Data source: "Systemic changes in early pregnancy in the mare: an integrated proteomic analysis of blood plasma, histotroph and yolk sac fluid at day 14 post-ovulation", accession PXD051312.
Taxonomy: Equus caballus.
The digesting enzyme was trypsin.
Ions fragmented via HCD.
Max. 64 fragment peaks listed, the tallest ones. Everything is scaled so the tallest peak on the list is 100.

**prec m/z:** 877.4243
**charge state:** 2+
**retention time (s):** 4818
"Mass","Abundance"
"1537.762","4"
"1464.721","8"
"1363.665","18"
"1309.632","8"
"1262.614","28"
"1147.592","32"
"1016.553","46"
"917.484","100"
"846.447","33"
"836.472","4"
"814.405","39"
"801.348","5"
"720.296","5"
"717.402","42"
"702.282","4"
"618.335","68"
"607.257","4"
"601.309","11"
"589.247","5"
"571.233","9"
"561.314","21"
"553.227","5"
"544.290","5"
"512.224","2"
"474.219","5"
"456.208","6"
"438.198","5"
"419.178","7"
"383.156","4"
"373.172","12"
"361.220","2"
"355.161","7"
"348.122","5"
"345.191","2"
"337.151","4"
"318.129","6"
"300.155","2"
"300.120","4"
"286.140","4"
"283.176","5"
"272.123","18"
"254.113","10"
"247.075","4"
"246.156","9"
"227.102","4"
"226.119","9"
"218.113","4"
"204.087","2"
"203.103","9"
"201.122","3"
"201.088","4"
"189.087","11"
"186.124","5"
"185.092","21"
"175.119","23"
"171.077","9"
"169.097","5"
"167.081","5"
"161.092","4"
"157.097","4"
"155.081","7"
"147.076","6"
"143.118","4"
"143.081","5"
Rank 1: STTTTDMVAEVGPAFAR (confident)
PTMs: none | Calculated monoisotopic mass: 1752.8352 Da | Error: -0.7 ppm | Bond coverage: 13 of 16 | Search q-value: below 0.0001 | Protein: ATP-dependent (S)-NAD(P)H-hydrate dehydratase (NAXD, A0A9L0TIJ1) | Location: 351-367 | Neutral mass: 1752.834 Da
Matched peaks:
175.119 y1
246.156 y2
561.314 y5
618.335 y6
717.402 y7
846.447 y8
917.484 y9
1016.553 y10
1147.592 y11
1262.614 y12
1363.665 y13
1464.721 y14
189.087 b2
607.257 b6
544.290 y5-NH3
601.309 y6-NH3
171.077 b2-H2O
272.123 b3-H2O
373.172 b4-H2O
474.219 b5-H2O
589.247 b6-H2O
161.092 a2
155.081 internal GP
157.097 internal VG
169.097 internal PA
185.092 internal TT-H2O
201.088 internal AE
203.103 internal TT
226.119 internal GPA
247.075 internal DM
286.140 internal EVG
300.120 internal TTD-H2O
300.155 internal VAE
318.129 internal TTD
348.122 internal TDM
419.178 internal TTTD